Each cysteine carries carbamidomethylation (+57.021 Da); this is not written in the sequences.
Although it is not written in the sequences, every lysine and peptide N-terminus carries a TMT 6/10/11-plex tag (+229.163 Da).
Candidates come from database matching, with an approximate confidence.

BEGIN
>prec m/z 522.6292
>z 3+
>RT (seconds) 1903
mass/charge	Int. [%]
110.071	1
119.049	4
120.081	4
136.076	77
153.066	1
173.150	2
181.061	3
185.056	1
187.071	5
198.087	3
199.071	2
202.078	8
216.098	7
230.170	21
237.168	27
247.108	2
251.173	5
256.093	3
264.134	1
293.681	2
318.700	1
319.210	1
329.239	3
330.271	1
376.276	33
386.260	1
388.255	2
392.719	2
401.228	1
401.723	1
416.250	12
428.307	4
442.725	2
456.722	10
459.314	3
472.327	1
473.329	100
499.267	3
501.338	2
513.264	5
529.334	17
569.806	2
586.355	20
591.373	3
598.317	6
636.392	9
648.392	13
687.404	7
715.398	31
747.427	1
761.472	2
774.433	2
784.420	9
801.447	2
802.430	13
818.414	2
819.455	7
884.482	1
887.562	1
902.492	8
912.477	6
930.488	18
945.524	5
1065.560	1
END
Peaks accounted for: y1 +K (376.276), y2 +P (473.329), y2²⁺ (237.168), y3 +Y (636.392), y3²⁺ (318.700), b1 +W (416.250), b2 +L (529.334), b3 +G (586.355), b4 +E (715.398), b5 +S (802.430), b6 +Q (930.488), y4-NH3 (747.427), b5-H2O (784.420), b6-H2O (912.477), a1 (388.255), a2 (501.338), a4 (687.404), a5 (774.433), a6 (902.492), int(GE) (187.071), int(SQ-H2O) (198.087), int(SQ) (216.098), immonium Y (136.076), intact tag (230.170)
Top hit: WLGESQYPK
Assignment confidence: 0.99
Modified residues: only the fixed ones
Formula: C68[13C]8H114N14[15N]2O19
Precursor error: +0.2 ppm
Explained intensity: 78%
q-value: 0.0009
Observed mass: 1564.866 Da
Termini: one end was not made by the enzyme

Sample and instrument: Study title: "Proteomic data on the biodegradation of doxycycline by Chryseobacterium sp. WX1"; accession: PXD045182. Species: Chryseobacterium sp. P567. Sample conditions: strain: WX1; material: cells; time: 24 h; medium: doxycycline degradation medium. Proteolysis was carried out with trypsin. Recorded with HCD fragmentation (instrument: Orbitrap Exploris 480).